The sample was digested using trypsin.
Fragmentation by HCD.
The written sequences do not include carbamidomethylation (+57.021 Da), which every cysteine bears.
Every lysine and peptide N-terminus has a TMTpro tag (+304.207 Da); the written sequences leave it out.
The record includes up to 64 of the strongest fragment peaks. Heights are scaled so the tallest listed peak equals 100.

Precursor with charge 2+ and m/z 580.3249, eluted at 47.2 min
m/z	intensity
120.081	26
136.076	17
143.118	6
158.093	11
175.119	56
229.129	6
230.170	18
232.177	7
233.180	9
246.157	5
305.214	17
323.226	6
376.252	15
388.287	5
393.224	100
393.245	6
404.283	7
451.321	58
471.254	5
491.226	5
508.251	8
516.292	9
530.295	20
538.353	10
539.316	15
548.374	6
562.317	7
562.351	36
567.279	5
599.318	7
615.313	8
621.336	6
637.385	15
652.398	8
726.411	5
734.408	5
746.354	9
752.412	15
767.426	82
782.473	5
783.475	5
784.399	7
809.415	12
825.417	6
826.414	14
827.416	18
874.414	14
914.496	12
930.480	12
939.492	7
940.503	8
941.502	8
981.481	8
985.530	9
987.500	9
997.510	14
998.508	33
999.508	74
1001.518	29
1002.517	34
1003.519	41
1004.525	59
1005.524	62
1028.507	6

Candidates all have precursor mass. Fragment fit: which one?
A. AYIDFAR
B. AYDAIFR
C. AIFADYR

A - AYIDFAR. Totals of matched b and y ions: 12 for A, 6 for B and 4 for C.

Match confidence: confident
Assignments: 120.081 [imm. F] | 136.076 [imm. Y] | 158.093 [y1-NH3] | 175.119 [y1] | 229.129 [y2-NH3] | 246.157 [y2] | 305.214 [intact tag] | 376.252 [b1] | 393.224 [y3] | 491.226 [y4-NH3] | 508.251 [y4] | 539.316 [b2] | 621.336 [y5] | 652.398 [b3] | 767.426 [b4] | 784.399 [y6] | 914.496 [b5] | 985.530 [b6]